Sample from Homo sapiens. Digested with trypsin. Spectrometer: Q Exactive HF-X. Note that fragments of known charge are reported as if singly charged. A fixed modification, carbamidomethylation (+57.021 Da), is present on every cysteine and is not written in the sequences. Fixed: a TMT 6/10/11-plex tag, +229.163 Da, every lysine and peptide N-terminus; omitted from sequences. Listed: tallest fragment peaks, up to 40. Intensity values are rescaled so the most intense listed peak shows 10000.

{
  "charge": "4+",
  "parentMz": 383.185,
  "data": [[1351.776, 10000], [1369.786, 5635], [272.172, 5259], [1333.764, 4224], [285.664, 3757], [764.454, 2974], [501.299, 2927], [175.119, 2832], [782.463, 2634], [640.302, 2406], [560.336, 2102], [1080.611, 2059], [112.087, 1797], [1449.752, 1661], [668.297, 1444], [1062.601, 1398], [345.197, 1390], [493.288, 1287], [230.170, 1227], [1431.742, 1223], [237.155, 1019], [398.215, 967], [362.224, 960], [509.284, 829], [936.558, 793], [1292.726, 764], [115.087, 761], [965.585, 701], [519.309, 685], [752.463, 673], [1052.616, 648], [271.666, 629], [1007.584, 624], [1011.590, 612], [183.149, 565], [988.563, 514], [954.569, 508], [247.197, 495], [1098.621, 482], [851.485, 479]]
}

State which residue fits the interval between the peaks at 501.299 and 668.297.
The distance between the peaks is 166.998, which fits the residue mass of serine (S) with phosphorylation, 166.998.

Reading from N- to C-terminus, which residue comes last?
Arginine (R).

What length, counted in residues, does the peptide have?
It has 10 residues.

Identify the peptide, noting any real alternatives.
* DRS[+79.9663]PIRGS[+79.9663]PR (99%)

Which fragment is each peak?
imm R-NH3 112.09 | y1 175.12 | tag ion 230.17 | y2 272.17 | b3-H3PO4^2 285.66 | b1 345.20 | y4-H3PO4 398.22 | b2 501.30 | a3 640.30 | b3 668.30 | y7-H3PO4 764.45 | b6-H3PO4 936.56

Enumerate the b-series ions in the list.
b1, b2 and b3.

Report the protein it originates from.
Nuclear receptor coactivator 5 (NCOA5, Q9HCD5), residues 27 to 36.